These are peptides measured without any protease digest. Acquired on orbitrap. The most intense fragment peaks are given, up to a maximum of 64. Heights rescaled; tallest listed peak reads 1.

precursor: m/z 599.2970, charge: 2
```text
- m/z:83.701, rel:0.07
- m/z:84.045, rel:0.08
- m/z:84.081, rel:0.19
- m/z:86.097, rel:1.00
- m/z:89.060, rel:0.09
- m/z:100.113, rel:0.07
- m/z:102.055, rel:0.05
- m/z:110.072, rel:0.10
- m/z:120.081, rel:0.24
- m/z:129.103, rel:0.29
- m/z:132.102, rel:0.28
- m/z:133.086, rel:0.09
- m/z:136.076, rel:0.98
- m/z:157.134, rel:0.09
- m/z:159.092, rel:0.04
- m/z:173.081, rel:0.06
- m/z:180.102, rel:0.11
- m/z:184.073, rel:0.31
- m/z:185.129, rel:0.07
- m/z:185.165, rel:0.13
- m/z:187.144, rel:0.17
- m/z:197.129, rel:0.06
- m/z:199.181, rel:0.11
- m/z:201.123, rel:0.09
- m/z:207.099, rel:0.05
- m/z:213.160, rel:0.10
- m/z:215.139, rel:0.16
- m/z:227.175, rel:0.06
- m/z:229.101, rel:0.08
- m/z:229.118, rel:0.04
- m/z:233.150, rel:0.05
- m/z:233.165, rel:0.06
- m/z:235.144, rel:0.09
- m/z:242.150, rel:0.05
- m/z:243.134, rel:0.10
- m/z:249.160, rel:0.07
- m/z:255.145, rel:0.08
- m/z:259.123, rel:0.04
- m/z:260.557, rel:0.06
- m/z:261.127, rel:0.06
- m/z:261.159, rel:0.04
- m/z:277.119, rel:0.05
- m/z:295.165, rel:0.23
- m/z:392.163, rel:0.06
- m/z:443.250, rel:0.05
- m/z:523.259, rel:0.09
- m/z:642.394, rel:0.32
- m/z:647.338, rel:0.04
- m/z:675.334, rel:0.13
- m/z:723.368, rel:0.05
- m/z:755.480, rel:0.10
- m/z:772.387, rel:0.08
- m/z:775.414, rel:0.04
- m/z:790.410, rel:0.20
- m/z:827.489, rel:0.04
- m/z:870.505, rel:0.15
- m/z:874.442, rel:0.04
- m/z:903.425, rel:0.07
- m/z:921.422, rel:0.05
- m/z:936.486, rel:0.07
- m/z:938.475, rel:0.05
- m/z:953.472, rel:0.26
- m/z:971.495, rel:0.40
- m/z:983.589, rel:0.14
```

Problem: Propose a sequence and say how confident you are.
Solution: VIFEGEPMYL
Chance of being right: 0.99
Runners-up: none

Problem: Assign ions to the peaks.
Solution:
* 84.045 = imm(E-18)
* 86.097 = imm(L/I)
* 102.055 = imm(E)
* 120.081 = imm(F)
* 132.102 = y1
* 136.076 = imm(Y)
* 185.165 = a2
* 213.160 = b2
* 295.165 = y2
* 392.163 = int. PMY
* 523.259 = y4
* 647.338 = a6
* 675.334 = b6
* 772.387 = b7
* 903.425 = b8

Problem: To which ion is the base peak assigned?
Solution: The peak at m/z 86.097 belongs to imm(L/I), i.e. the immonium ion of leucine or isoleucine.

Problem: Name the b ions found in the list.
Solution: b2, b6, b7 and b8.

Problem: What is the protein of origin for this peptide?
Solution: HORMA domain-containing protein 1 (HORMAD1, Q86X24), residues 201 to 210.